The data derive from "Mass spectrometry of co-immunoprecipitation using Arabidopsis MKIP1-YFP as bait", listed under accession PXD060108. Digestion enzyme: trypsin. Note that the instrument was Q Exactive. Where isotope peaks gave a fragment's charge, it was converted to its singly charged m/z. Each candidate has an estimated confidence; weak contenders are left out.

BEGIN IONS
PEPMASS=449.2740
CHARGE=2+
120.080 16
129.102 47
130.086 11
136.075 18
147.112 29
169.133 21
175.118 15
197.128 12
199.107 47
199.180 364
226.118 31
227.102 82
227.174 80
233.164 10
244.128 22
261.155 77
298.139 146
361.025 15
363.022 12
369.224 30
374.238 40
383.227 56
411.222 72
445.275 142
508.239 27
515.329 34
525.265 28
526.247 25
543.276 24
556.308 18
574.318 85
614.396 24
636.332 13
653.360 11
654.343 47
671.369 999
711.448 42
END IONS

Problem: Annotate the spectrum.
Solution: y(1)-H2O 129.10, y(1)-NH3 130.09, y(1) 147.11, int PE-CO 199.11, a(2) 199.18, int PE 227.10, b(2) 227.17, y(2)-NH3 244.13, y(2) 261.16, int PEA 298.14, y(3) 374.24, int IPEA 411.22, y(4) 445.28, int PEALN 525.27, y(5)-H2O 556.31, y(5) 574.32, y(6)-H2O 653.36, y(6)-NH3 654.34, y(6) 671.37

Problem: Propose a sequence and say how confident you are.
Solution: IIPEALNK
Est. probability: 0.99